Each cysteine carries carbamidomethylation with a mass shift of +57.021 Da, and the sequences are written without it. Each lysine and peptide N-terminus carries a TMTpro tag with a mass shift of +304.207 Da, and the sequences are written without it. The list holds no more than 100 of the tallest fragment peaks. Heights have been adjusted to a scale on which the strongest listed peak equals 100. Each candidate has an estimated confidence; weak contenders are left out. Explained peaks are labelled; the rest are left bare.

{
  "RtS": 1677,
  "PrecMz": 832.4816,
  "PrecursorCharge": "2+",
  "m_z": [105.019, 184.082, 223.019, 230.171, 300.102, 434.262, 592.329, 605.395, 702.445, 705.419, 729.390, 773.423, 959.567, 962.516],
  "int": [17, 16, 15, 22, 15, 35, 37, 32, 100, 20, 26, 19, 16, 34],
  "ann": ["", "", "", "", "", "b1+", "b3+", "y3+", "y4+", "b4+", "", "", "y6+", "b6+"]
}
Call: EASLQEPPGK
ID confidence: high
PTMs: only the fixed ones
Formula: C61[13C]14H124N14[15N]4O23
Monoisotopic mass: 1662.9438 Da
From protein: Microtubule-associated protein tau (Mapt, P10637)
Location: 323-332
Protein's organism: Mus musculus
Precursor neutral mass: 1662.949 Da

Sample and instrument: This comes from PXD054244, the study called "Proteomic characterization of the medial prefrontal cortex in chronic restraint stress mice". Taxonomy: Mus musculus. Sample details: material: medial prefrontal cortex. The peptides result from digestion with trypsin. Mass spectrometer: Orbitrap Fusion Lumos.